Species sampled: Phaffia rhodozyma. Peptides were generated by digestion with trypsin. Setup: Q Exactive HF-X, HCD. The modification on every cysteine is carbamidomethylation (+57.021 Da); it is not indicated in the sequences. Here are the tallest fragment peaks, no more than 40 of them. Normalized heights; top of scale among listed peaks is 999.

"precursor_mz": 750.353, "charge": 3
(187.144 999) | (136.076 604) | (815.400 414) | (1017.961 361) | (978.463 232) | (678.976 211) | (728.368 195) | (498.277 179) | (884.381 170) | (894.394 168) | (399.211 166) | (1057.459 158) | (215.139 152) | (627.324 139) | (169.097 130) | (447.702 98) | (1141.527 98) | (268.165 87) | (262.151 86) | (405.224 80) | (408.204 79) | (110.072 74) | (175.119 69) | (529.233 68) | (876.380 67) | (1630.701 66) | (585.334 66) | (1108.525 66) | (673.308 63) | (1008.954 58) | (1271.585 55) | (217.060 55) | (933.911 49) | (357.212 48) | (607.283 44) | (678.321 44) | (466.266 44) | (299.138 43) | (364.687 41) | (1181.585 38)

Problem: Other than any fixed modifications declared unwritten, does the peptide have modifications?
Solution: No reportable modification.

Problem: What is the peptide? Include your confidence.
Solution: TIPAVHSDASEYYSTEVHSR
Confidence: firm, 99%

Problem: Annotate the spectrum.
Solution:
mz,ion
110.072,imm. H
136.076,imm. Y
169.097,PA internal
175.119,y1
187.144,a2
215.139,b2
262.151,y2
268.165,PAV internal
364.687,y6(2+)
399.211,y3
405.224,PAVH internal
408.204,y7(2+)
498.277,y4
607.283,PAVHSD internal
627.324,y5
678.976,y18(3+)
728.368,y6
815.400,y7
884.381,y15(2+)
933.911,y16(2+)
978.463,y8
1008.954,y18-H2O(2+)
1017.961,y18(2+)
1108.525,b11
1141.527,y9
1271.585,b12
1630.701,y14